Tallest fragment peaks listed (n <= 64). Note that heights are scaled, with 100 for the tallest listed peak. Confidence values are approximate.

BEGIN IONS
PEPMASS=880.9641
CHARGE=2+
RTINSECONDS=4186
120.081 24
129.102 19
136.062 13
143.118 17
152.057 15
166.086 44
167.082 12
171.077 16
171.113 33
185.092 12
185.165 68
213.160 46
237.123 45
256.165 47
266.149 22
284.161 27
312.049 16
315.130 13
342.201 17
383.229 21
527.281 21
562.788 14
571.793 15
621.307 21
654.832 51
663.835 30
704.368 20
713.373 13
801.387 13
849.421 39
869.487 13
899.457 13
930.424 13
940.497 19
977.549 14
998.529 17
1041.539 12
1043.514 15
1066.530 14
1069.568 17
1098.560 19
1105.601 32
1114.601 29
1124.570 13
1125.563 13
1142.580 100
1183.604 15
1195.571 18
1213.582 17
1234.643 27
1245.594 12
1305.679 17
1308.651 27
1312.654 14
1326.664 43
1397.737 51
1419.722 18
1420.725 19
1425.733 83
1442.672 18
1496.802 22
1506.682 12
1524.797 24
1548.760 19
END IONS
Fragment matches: 120.081 Imm-F, 143.118 internal VA-CO, 166.086 y1, 167.082 internal PS-H2O, 171.113 internal VA, 185.092 internal PS, 185.165 a2, 213.160 b2, 237.123 y2, 266.149 internal PSV-H2O, 284.161 internal PSV, 315.130 internal ENA, 342.201 b3, 383.229 internal PSVV, 527.281 b5, 562.788 b11-H2O^2, 571.793 b11^2, 654.832 b13-H2O^2, 663.835 b13^2, 704.368 b14-H2O^2, 713.373 b14^2, 977.549 y9, 1041.539 b10, 1105.601 y11, 1124.570 b11-H2O, 1125.563 b11-NH3, 1142.580 b11, 1234.643 y12, 1305.679 y13, 1308.651 b13-H2O, 1326.664 b13, 1397.737 a14, 1419.722 y14, 1420.725 y14 iso1, 1425.733 b14, 1496.802 a15, 1524.797 b15, 1548.760 y15
Top hit: VLENAEGARTTPSVVAF - very strong
Molecular formula: C77H125N21O26
Precursor error: +1.8 ppm
Share of listed intensity explained: 70%
Protein's organism: Homo sapiens
Order not shown by the fragments: V1-L2, G7-A8, R9-T10, P12-S13

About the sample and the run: The sample under study is from Homo sapiens. Sample details: extract: HLA-I bound peptides (immunoprecipitation). Measurement was carried out with no protease digestion. Peptides were fragmented with HCD and the spectra were recorded on Orbitrap Fusion Lumos.